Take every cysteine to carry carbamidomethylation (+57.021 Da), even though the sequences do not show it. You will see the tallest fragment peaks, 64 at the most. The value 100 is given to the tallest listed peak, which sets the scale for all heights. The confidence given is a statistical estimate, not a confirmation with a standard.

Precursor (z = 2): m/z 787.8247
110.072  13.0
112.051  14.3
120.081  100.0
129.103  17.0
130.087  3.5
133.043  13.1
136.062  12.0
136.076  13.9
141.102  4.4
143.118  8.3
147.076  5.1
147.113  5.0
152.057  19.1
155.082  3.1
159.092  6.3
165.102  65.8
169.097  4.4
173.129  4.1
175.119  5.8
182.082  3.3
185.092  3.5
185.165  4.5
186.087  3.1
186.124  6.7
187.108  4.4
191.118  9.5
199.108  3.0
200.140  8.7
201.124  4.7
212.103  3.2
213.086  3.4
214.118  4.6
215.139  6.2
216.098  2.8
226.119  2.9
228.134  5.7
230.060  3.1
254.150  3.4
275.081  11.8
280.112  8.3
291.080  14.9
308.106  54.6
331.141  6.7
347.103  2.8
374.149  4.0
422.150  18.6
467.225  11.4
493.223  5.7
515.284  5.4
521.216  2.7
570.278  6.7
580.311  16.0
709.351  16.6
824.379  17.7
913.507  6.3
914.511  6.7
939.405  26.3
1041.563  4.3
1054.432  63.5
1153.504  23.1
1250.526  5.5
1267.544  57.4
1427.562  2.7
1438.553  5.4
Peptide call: FCNVDDDELREY
Conf.: near certain
Molecular formula: C66H95N17O26S
Monoisotopic mass: 1573.6355 Da
Precursor mass error: -0.4 ppm
Share of listed intensity explained: 60%
Bonds covered: 9 of 11
Organism: Mus musculus
What each peak is: {"120.081": "immonium F", "133.043": "immonium C(cam)", "136.076": "immonium Y", "182.082": "y1", "186.124": "int. NV-CO", "214.118": "int. NV", "275.081": "int. CN", "280.112": "a2", "308.106": "b2", "374.149": "int. CNV", "422.150": "b3", "467.225": "y3", "493.223": "a4", "521.216": "b4", "580.311": "y4", "709.351": "y5", "824.379": "y6", "939.405": "y7", "1054.432": "y8", "1153.504": "y9", "1250.526": "y10-NH3", "1267.544": "y10"}

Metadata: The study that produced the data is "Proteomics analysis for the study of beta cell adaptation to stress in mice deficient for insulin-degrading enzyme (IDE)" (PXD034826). The biological material was derived from Mus musculus. The sample: strain: NOD; material: pancreatic islets. The peptides come from proteins digested with trypsin. For these measurements the instrument was timsTOF. The peak lists were processed by MaxQuant, which moves fragments of known charge to their 1+ m/z.